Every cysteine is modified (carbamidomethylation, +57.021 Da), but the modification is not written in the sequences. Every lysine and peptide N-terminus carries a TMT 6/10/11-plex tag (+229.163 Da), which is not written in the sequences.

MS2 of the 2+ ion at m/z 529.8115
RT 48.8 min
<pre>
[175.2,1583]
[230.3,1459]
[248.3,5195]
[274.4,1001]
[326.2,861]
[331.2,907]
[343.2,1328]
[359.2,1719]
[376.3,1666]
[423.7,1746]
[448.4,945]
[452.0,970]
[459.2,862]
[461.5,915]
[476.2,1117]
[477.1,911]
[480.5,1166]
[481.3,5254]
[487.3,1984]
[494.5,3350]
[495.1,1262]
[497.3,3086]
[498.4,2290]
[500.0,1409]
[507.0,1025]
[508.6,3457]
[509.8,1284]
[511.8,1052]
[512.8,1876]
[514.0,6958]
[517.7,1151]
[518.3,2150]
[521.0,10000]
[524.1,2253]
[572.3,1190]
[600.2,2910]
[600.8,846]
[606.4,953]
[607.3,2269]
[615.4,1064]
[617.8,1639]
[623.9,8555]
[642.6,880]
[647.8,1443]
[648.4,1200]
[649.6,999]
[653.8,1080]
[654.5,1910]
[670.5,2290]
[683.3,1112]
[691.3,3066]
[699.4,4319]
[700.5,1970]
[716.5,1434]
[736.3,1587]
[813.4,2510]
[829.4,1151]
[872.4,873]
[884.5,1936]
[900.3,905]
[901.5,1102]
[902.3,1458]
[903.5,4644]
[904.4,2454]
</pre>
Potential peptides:
1. EQLVNAR - near certain, 98%
Elemental formula: C42[13C]4H80N13[15N]O14
Calculated monoisotopic mass: 1057.6083 Da
Matched intensity: 24%
Cleavages seen: 6 of 6
Protein: PH domain-containing protein (PAPYR_7521, A0ABQ8UCY3)
Protein's organism: Paratrimastix pyriformis
Neutral mass: 1057.608 Da
Order not fixed by the main ion series: none
Interpreted peaks:
m/z 175.2: y1
m/z 230.3: y4 2+
m/z 331.2: a1
m/z 343.2: y3-NH3
m/z 359.2: b1
m/z 459.2: y4 or a2
m/z 487.3: b2
m/z 521.0: parent-H2O 2+
m/z 572.3: y5 or a3
m/z 600.2: b3
m/z 699.4: b4
m/z 813.4: b5
m/z 884.5: b6

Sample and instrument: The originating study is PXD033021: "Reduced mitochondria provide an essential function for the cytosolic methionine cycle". This one is from Paratrimastix pyriformis. Sample conditions: material: cells; tmt channels: differential centrifugation subcellular fractions (LOPIT). The protease here was trypsin. Measured on Orbitrap Fusion (CID). Low-resolution MS/MS; allow 0.5 m/z on fragment masses.